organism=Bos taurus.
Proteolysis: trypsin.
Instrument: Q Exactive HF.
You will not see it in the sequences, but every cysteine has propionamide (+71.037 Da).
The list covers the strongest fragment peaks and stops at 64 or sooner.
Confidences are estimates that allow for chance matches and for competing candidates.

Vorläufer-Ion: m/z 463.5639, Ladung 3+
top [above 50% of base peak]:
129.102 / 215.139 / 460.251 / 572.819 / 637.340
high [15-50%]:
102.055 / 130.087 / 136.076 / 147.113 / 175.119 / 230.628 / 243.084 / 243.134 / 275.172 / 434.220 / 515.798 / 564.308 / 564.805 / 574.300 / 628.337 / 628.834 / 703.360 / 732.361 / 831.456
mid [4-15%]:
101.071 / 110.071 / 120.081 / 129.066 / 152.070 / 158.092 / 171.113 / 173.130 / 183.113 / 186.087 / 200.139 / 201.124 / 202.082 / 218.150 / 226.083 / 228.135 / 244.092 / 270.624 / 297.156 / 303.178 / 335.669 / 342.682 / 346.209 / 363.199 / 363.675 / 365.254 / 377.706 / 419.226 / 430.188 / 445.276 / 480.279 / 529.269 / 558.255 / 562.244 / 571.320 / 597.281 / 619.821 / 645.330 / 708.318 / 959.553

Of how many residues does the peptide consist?
The peptide is 14 residues long.

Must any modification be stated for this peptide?
No reportable modification.

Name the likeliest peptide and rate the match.
INSGGEVSANPTSR
How sure: confident

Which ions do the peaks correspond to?
- y1, 175.12
- y3, 363.20
- y4, 460.25
- y4++, 230.63
- y5, 574.30
- y6, 645.33
- y7, 732.36
- b2, 228.14
- b6, 558.26
- y1-NH3, 158.09
- b3-H2O, 297.16
- a2, 200.14
- imm. E, 102.06

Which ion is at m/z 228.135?
Assignment for m/z 228.135: b2, i.e. the first 2 residues (IN), charge 1+.